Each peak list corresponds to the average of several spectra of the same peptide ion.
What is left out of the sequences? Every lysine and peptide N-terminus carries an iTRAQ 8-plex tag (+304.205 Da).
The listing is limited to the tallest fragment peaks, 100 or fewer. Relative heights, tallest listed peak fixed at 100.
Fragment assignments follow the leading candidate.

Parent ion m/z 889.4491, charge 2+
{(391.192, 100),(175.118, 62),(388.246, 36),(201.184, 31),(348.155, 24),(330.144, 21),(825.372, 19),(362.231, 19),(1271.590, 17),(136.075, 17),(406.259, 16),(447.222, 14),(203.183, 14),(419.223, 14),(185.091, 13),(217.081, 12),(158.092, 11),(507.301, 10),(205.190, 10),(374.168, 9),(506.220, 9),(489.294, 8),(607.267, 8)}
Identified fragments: 175.118 is y1 +R, 391.192 is y3 +SE, 506.220 is y4 +D, 607.267 is y5 +T, 825.372 is y7 +AF, 1271.590 is y11, 406.259 is b1 +T, 158.092 is y1-NH3, 374.168 is y3-NH3, 489.294 is b2-H2O, 185.091 is int. PS, 217.081 is int. TD, 330.144 is int. PSY-H2O, 348.155 is int. PSY, 419.223 is int. VAFT, 447.222 is int. PSYV, 136.075 is immonium Y
Peptide call: TTPSYVAFTDSER
ID confidence: 0.99
Elemental formula: C71[13C]7H120N19[15N]O27 | Order not fixed by the main ion series: P3-V6, A7-F8, S11-E12

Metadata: The biological material was derived from Arabidopsis thaliana. Precursor fragmentation: HCD.